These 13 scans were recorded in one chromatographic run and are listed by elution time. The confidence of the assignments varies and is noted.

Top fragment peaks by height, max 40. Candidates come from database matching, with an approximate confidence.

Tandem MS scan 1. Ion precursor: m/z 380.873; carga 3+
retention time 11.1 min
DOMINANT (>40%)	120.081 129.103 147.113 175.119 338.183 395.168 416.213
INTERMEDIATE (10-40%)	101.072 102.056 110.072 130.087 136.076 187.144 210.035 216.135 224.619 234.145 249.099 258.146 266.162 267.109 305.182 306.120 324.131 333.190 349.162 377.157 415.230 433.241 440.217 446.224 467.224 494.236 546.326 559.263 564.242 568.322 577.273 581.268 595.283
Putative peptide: EHGAVTLQASK - almost certain
Molecular formula: C48H81N15O17
Explained intensity: 65%
Precursor neutral mass: 1139.597 Da
Marked peaks:
  147.113 y(1)
  234.145 y(2)
  305.182 y(3)
  433.241 y(4)
  546.326 y(5)
  267.109 b(2)
  324.131 b(3)
  395.168 b(4)
  494.236 b(5)
  595.283 b(6)
  129.103 y(1)-H2O
  130.087 y(1)-NH3
  216.135 y(2)-H2O
  415.230 y(4)-H2O
  416.213 y(4)-NH3
  249.099 b(2)-H2O
  306.120 b(3)-H2O
  377.157 b(4)-H2O
  577.273 b(6)-H2O
  102.056 a(1)
  101.072 immonium Q
  110.072 immonium H

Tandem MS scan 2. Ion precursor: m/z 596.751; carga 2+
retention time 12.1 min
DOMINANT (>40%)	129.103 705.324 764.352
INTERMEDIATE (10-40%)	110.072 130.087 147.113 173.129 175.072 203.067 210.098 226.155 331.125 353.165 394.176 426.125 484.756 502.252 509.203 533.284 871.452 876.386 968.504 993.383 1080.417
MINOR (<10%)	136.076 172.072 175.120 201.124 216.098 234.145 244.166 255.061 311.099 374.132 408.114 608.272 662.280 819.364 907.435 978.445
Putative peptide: DSNGNPVDC[Carbamidomethyl]SK - almost certain
Molecular formula: C45H73N15O21S
Explained intensity: 43%
Precursor neutral mass: 1191.487 Da
Marked peaks:
  147.113 y(1)
  234.145 y(2)
  394.176 y(3)
  509.203 y(4)
  608.272 y(5)
  705.324 y(6)
  353.165 y(6)(2+)
  819.364 y(7)
  876.386 y(8)
  203.067 b(2)
  374.132 b(4)
  129.103 y(1)-H2O
  130.087 y(1)-NH3
  175.072 a(2)

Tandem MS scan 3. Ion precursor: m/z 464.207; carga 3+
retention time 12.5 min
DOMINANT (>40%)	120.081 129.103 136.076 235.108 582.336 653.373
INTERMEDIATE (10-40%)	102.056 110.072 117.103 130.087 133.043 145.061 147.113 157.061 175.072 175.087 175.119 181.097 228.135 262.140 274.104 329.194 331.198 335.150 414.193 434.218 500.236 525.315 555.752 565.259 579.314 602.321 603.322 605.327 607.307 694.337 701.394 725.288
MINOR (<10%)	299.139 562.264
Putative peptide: DFETAHQHYDK - almost certain
Molecular formula: C61H83N17O21
Explained intensity: 46%
Precursor neutral mass: 1389.599 Da
Marked peaks:
  147.113 y(1)
  262.140 y(2)
  562.264 y(4)
  414.193 y(6)(2+)
  500.236 y(8)(2+)
  129.103 y(1)-H2O
  130.087 y(1)-NH3
  555.752 y(9)-H2O(2+)
  235.108 a(2)
  102.056 immonium E
  110.072 immonium H
  120.081 immonium F
  136.076 immonium Y

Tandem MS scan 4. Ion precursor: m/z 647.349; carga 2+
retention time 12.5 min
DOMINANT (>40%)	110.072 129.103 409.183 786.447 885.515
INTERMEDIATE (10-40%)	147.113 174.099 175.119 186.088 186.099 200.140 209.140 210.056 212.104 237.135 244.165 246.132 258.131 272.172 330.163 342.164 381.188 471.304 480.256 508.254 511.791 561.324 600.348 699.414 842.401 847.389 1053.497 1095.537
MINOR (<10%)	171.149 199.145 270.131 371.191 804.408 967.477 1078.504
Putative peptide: GDVHVSVEPAKR - almost certain
Molecular formula: C55H92N18O18
Explained intensity: 59%
Precursor neutral mass: 1292.683 Da
Marked peaks:
  175.119 y(1)
  471.304 y(4)
  600.348 y(5)
  699.414 y(6)
  786.447 y(7)
  885.515 y(8)
  511.791 y(9)(2+)
  561.324 y(10)(2+)
  409.183 b(4)
  508.254 b(5)
  381.188 a(4)
  480.256 a(5)
  200.140 internal AK
  209.140 internal VH-CO
  237.135 internal VH
  110.072 immonium H

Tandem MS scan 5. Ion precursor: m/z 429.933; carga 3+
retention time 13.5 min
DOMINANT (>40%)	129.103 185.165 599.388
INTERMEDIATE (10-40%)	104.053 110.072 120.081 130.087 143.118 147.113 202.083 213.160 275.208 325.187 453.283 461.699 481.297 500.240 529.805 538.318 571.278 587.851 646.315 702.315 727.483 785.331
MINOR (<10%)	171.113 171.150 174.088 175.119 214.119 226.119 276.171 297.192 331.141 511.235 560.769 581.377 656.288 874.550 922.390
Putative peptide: IVNSFKPGAVKK - almost certain
Molecular formula: C60H102N16O15
Explained intensity: 74%
Precursor neutral mass: 1286.777 Da
Marked peaks:
  147.113 y(1)
  275.208 y(2)
  599.388 y(6)
  727.483 y(7)
  874.550 y(8)
  481.297 y(9)(2+)
  538.318 y(10)(2+)
  587.851 y(11)(2+)
  213.160 b(2)
  129.103 y(1)-H2O
  130.087 y(1)-NH3
  529.805 y(10)-NH3(2+)
  185.165 a(2)
  143.118 internal AV-CO
  171.113 internal AV
  174.088 internal NS-CO
  202.083 internal NS
  214.119 internal VN
  226.119 internal PGA
  276.171 internal FK
  325.187 internal PGAV
  453.283 internal PGAVK
  120.081 immonium F

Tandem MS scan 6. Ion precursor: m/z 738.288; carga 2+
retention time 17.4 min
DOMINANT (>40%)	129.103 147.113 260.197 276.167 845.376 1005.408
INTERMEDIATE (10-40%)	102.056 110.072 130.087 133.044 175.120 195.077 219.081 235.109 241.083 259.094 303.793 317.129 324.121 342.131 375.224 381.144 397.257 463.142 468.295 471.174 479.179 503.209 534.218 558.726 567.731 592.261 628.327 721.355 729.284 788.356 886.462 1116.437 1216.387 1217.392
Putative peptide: [Gln->pyro-Glu]-QTEEC[Carbamidomethyl]GC[Carbamidomethyl]C[Carbamidomethyl]AHIK - almost certain
Molecular formula: C57H90N18O22S3
Explained intensity: 72%
Precursor neutral mass: 1474.561 Da
Marked peaks:
  147.113 y(1)
  260.197 y(2)
  397.257 y(3)
  468.295 y(4)
  628.327 y(5)
  788.356 y(6)
  845.376 y(7)
  1005.408 y(8)
  503.209 y(8)(2+)
  567.731 y(9)(2+)
  342.131 b(3)
  471.174 b(4)
  1216.387 b(10)
  129.103 y(1)-H2O
  130.087 y(1)-NH3
  1116.437 y(9)-H2O
  558.726 y(9)-H2O(2+)
  195.077 b(2)-H2O
  324.121 b(3)-H2O
  729.284 precursor-H2O(2+)
  241.083 internal EE-H2O
  259.094 internal EE
  102.056 immonium E
  110.072 immonium H
  133.044 immonium C(cam)
  1217.392 b(10) isotope

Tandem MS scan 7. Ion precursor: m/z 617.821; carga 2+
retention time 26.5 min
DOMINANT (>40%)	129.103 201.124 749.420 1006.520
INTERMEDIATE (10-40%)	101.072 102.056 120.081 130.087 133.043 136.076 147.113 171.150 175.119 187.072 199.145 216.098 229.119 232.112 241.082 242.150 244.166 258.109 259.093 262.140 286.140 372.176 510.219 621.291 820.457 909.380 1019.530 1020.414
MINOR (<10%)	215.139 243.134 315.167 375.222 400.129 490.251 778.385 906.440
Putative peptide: DLGEAPEFTKK - almost certain
Molecular formula: C55H87N13O19
Explained intensity: 53%
Precursor neutral mass: 1233.627 Da
Marked peaks:
  147.113 y(1)
  749.420 y(6)
  820.457 y(7)
  1006.520 y(9)
  229.119 b(2)
  286.140 b(3)
  129.103 y(1)-H2O
  130.087 y(1)-NH3
  201.124 a(2)
  187.072 internal GE
  258.109 internal GEA
  102.056 immonium E
  120.081 immonium F
Probably mixed in: VVQGAC[Carbamidomethyl]MDLDK (2+), giving b(2) 199.145, y(2) 262.140, y(3) 375.222, y(4) 490.251, y(5) 621.291, y(8) 909.380

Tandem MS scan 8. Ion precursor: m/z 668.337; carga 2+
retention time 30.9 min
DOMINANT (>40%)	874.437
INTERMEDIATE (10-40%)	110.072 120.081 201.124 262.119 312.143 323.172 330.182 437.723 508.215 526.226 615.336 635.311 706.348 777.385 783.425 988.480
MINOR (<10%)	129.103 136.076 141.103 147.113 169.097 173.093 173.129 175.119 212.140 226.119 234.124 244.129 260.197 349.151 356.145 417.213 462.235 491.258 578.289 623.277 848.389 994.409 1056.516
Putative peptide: LSFNPAAGSSSAAR - almost certain
Molecular formula: C56H90N18O20
Explained intensity: 64%
Precursor neutral mass: 1334.659 Da
Marked peaks:
  175.119 y(1)
  491.258 y(5)
  578.289 y(6)
  635.311 y(7)
  706.348 y(8)
  777.385 y(9)
  874.437 y(10)
  437.723 y(10)(2+)
  988.480 y(11)
  201.124 b(2)
  462.235 b(4)
  330.182 b(3)-H2O
  173.129 a(2)
  141.103 internal PA-CO
  169.097 internal PA
  234.124 internal FN-CO
  262.119 internal FN
  349.151 internal SFN
  120.081 immonium F

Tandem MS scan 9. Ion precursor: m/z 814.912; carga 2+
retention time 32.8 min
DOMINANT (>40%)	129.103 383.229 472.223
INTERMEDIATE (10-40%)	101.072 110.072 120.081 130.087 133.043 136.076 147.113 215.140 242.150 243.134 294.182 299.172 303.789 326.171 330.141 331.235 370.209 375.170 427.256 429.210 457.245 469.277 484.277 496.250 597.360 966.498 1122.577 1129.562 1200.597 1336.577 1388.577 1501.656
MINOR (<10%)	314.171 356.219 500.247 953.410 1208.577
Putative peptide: LETYNETFENKIK - highly likely
Molecular formula: C73H113N17O25
Explained intensity: 31%
Precursor neutral mass: 1627.809 Da
Marked peaks:
  147.113 y(1)
  1122.577 y(9)
  243.134 b(2)
  129.103 y(1)-H2O
  130.087 y(1)-NH3
  496.250 y(8)-NH3(2+)
  326.171 b(3)-H2O
  215.140 a(2)
  120.081 immonium F
  136.076 immonium Y

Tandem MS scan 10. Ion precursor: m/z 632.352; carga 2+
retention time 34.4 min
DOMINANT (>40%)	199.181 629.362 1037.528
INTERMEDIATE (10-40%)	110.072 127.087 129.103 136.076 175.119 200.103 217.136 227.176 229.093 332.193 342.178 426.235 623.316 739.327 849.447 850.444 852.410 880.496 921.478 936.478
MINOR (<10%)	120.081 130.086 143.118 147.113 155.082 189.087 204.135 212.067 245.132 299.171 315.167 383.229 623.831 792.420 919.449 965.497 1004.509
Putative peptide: IITSGYPSIQGK - almost certain
Molecular formula: C57H94N14O18
Explained intensity: 57%
Precursor neutral mass: 1262.689 Da
Marked peaks:
  147.113 y(1)
  204.135 y(2)
  332.193 y(3)
  629.362 y(6)
  792.420 y(7)
  849.447 y(8)
  936.478 y(9)
  1037.528 y(10)
  227.176 b(2)
  129.103 y(1)-H2O
  130.086 y(1)-NH3
  315.167 y(3)-NH3
  919.449 y(9)-NH3
  199.181 a(2)
  189.087 internal TS
  299.171 internal IQG
  426.235 internal PSIQ
  136.076 immonium Y

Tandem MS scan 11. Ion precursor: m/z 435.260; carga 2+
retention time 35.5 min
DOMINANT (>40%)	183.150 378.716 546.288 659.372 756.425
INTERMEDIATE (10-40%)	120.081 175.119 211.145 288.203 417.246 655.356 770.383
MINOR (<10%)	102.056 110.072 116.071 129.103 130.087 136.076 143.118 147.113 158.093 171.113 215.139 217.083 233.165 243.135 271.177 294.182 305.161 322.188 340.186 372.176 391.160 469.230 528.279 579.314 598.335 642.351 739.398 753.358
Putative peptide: LPIEELR - almost certain
Molecular formula: C39H68N10O12
Explained intensity: 83%
Precursor neutral mass: 868.505 Da
Marked peaks:
  175.119 y(1)
  288.203 y(2)
  417.246 y(3)
  546.288 y(4)
  659.372 y(5)
  756.425 y(6)
  378.716 y(6)(2+)
  211.145 b(2)
  158.093 y(1)-NH3
  271.177 y(2)-NH3
  528.279 y(4)-H2O
  642.351 y(5)-NH3
  739.398 y(6)-NH3
  183.150 a(2)
  215.139 internal IE-CO
  243.135 internal IE
  340.186 internal PIE
  372.176 internal IEE
  469.230 internal PIEE
  102.056 immonium E

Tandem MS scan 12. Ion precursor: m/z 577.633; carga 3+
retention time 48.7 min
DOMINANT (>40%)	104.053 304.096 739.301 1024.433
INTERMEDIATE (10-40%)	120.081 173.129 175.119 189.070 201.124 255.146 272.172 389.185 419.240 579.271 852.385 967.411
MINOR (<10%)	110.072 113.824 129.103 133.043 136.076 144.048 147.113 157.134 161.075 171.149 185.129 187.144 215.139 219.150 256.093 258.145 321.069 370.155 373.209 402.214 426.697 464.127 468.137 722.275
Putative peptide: TVFVTLLC[Carbamidomethyl]DHTAPEK - about even
Precursor neutral mass: 1729.877 Da
Marked peaks:
  147.113 y(1)
  373.209 y(3)
  201.124 b(2)
  129.103 y(1)-H2O
  258.145 y(2)-H2O
  173.129 a(2)
  110.072 immonium H
  120.081 immonium F
  133.043 immonium C(cam)

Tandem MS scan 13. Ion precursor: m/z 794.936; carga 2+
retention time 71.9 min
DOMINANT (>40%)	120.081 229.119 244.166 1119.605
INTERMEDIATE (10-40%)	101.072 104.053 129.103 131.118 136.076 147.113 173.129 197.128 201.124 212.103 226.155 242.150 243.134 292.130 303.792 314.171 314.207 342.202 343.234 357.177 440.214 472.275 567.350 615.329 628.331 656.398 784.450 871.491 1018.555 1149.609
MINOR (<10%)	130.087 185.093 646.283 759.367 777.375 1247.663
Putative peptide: IDLQTFSQALEVPK - almost certain
Molecular formula: C72H117N17O23
Explained intensity: 79%
Precursor neutral mass: 1587.857 Da
Marked peaks:
  147.113 y(1)
  244.166 y(2)
  343.234 y(3)
  472.275 y(4)
  656.398 y(6)
  784.450 y(7)
  871.491 y(8)
  1018.555 y(9)
  1119.605 y(10)
  1247.663 y(11)
  229.119 b(2)
  342.202 b(3)
  129.103 y(1)-H2O
  130.087 y(1)-NH3
  226.155 y(2)-H2O
  567.350 y(5)-H2O
  615.329 y(11)-H2O(2+)
  201.124 a(2)
  314.207 a(3)
  197.128 internal VP
  242.150 internal LQ
  243.134 internal LE
  314.171 internal ALE
  357.177 internal DLQ
  101.072 immonium Q
  120.081 immonium F

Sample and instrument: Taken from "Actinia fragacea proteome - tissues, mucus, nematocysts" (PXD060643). Origin (species): Actinia fragacea. Experimental condition: extract: SDT buffer protein extract, trypsin digest. Proteins were proteolysed with trypsin. Fragmentation: HCD; instrument: Q Exactive HF.